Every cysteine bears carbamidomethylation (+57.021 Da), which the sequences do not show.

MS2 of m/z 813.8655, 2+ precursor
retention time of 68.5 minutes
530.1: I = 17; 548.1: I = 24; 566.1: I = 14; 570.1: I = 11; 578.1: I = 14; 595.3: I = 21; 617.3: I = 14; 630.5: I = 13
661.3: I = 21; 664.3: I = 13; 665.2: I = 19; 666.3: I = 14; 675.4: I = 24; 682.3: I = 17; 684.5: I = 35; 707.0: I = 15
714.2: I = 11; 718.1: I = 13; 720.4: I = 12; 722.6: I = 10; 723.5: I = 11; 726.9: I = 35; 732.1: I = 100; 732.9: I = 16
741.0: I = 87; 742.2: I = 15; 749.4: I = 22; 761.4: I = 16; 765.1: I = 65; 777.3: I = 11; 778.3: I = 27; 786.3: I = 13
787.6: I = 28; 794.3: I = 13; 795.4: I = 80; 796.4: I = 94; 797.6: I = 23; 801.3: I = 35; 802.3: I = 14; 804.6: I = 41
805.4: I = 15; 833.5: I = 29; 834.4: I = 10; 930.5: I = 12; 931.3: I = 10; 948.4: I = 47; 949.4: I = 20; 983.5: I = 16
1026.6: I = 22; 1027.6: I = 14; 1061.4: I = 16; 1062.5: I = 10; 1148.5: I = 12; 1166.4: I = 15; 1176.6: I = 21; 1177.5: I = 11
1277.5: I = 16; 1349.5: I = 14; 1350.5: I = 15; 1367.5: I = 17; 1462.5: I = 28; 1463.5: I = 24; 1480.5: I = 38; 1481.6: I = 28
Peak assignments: 617.3 y5, 833.5 y7, 948.4 y8, 1061.4 y9, 1176.6 y10, 1277.5 y11, 749.4 y13^2, 566.1 b5, 794.3 b7, 1166.4 b10, 1367.5 b12, 684.5 b12^2, 1480.5 b13, 741.0 b13^2, 714.2 y6-H2O, 548.1 b5-H2O, 661.3 b6-H2O, 1148.5 b10-H2O, 1349.5 b12-H2O, 1350.5 b12-NH3, 1462.5 b13-H2O, 732.1 y6 or b13-H2O^2, 804.6 parent-H2O^2, 834.4 y7 iso1, 949.4 y8 iso1, 1062.5 y9 iso1, 1177.5 y10 iso1, 1463.5 b13-H2O iso1, 1481.6 b13 iso1
Proposed sequence: EGYTDLDTDRSNIQ (99%)
Modified residues: none
Formula: C66H103N19O29
Monoisotopic mass: 1625.7169 Da
Matched intensity: 49%
Bonds covered: 10 of 13
Observed mass: 1625.716 Da
Residues the ladder does not order: G2-Y3, T8-D9, S11-N12

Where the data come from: The sample comes from Magallana gigas. Sample conditions: material: gill mitochondria; extract: phosphoprotein-enriched mitochondrial proteins. Enzyme: trypsin. The spectra were recorded with CID fragmentation. Expect fragment mass errors of up to 0.5 m/z.